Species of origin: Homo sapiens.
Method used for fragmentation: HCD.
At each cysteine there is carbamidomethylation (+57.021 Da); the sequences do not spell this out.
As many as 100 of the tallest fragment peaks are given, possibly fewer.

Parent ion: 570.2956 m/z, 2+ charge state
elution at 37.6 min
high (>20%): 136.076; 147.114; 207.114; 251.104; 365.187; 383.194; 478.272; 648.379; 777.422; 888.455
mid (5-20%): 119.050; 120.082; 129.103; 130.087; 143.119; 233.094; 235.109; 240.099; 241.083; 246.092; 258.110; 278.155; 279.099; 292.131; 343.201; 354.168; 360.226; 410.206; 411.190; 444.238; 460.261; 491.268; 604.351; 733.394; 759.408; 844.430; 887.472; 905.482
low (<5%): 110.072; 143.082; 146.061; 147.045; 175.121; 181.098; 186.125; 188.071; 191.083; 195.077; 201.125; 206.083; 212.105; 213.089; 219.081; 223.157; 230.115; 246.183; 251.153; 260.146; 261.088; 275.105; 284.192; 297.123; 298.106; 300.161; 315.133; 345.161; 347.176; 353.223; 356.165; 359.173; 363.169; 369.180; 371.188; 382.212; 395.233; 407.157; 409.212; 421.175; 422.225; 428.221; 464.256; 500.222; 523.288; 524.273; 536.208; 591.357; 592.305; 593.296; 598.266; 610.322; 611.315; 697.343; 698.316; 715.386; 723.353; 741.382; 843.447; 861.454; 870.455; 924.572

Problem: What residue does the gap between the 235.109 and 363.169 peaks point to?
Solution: The match is glutamine (Q): gap 128.060, residue mass 128.059.

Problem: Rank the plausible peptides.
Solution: AYQEGILSMK [99%]

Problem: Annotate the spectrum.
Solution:
129.103	y1-H2O
130.087	y1-NH3
136.076	imm Y
147.114	y1
201.125	internal LS
207.114	a2
219.081	internal SM
230.115	internal QE-CO
235.109	b2
240.099	internal QE-H2O
258.110	internal QE
260.146	y2-H2O
278.155	y2
292.131	internal YQ
297.123	internal QEG-H2O
315.133	internal QEG
345.161	b3-H2O
347.176	y3-H2O
363.169	b3
365.187	y3
421.175	internal YQE
444.238	y8-H2O++
460.261	y4-H2O
478.272	y4
591.357	y5
648.379	y6
759.408	y7-H2O
777.422	y7
844.430	b8-H2O
887.472	y8-H2O
888.455	y8-NH3
905.482	y8